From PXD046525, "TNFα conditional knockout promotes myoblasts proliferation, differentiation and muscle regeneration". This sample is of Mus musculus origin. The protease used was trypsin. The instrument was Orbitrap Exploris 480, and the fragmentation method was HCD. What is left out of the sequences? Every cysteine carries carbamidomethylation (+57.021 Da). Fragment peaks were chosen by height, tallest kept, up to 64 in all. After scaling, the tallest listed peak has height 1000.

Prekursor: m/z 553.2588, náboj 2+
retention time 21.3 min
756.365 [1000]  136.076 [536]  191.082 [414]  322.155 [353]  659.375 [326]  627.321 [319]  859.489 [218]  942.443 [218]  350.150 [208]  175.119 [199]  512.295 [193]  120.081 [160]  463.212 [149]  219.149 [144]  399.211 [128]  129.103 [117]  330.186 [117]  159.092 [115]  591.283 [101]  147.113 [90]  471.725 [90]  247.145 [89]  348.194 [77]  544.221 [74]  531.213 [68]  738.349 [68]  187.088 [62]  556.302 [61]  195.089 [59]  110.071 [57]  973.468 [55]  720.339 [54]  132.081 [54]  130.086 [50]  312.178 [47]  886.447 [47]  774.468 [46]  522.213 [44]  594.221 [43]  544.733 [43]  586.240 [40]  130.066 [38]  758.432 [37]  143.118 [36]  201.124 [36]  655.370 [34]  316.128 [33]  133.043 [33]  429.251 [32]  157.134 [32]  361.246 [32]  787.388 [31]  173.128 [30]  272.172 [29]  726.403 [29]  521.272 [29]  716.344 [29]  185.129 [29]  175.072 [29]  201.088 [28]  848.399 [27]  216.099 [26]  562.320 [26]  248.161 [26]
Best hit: YWEDISHR - 99%
PTMs: none; Theoretical neutral mass: 1104.4989 Da; Precursor mass error: +3.8 ppm; Bond coverage: 7 of 7; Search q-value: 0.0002; Peptide ends: one end was not made by the enzyme; Order not fixed by the main ion series: none
Fragment matches:
175.119: y1
312.178: y2
399.211: y3
512.295: y4
627.321: y5
756.365: y6
942.443: y7
471.725: y7^2
350.150: b2
594.221: b4
738.349: y6-H2O
463.212: y7-NH3^2
322.155: a2
173.128: IS-CO internal
201.124: IS internal
316.128: WE internal
110.071: imm. H
136.076: imm. Y
159.092: imm. W